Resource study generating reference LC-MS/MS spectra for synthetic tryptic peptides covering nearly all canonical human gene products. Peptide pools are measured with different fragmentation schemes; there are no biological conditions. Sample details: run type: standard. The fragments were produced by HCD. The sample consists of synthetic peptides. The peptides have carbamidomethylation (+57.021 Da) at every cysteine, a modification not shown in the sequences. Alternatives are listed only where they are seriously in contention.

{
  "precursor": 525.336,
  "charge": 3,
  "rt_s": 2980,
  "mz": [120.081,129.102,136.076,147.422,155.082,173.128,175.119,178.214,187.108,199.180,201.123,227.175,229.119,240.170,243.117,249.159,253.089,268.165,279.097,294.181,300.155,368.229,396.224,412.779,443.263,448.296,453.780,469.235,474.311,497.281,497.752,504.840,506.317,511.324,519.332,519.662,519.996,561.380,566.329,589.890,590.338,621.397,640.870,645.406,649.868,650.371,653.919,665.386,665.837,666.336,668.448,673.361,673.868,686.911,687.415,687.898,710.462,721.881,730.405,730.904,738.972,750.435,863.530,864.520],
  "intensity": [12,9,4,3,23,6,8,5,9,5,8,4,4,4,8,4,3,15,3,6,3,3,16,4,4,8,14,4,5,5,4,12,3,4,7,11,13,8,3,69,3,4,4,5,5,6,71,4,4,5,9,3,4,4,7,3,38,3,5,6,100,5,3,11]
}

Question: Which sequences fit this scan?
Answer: PGLQGLLARPVLALR (confident)

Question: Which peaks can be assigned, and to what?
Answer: 738.972: y14(2+) | 653.919: y12(2+) | 589.890: y11(2+) | 710.462: y13(2+) | 155.082: b2 | 396.224: b4 | 268.165: b3 | 453.780: b9(2+) | 519.996: prec-17(3+)+i | 504.840: y9(2+) | 519.662: prec-17(3+) | 668.448: y6 | 175.119: y1 | 561.380: y10(2+) | 448.296: y8(2+) | 519.332: prec-18(3+) | 645.406: y12-17(2+) | 199.180: internal LL-28 | 240.170: a3 | 227.175: internal LL | 412.779: y7(2+) | 368.229: a4 | 566.329: b6

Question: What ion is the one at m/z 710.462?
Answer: The peak at m/z 710.462 is y13(2+): the last 13 residues (LQGLLARPVLALR), charge 2+.

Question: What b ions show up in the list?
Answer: b2, b3, b4, b6 and b9.